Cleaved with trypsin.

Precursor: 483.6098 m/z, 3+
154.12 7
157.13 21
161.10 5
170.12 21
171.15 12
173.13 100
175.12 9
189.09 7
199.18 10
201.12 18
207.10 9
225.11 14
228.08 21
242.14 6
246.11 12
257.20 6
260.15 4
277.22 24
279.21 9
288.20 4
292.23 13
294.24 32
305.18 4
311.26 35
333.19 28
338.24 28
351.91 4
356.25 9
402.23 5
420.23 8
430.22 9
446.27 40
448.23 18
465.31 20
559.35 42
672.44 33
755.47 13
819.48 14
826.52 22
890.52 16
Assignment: SISSALAM(+15.99)ILLGTR
Assignment confidence: 99%
Modifications: oxidation on M8
Formula: C62H113N17O20S
Monoisotopic mass: 1447.8069 Da
Mass error: +0.5 ppm
Bond coverage: 8 of 13
Explained peaks: 173.13 -> a2 | 175.12 -> y1 | 201.12 -> b2 | 246.11 -> SSA internal | 333.19 -> y3 | 446.27 -> y4 | 559.35 -> y5 | 672.44 -> y6 | 755.47 -> y7-64 | 819.48 -> y7 | 826.52 -> y8-64 | 890.52 -> y8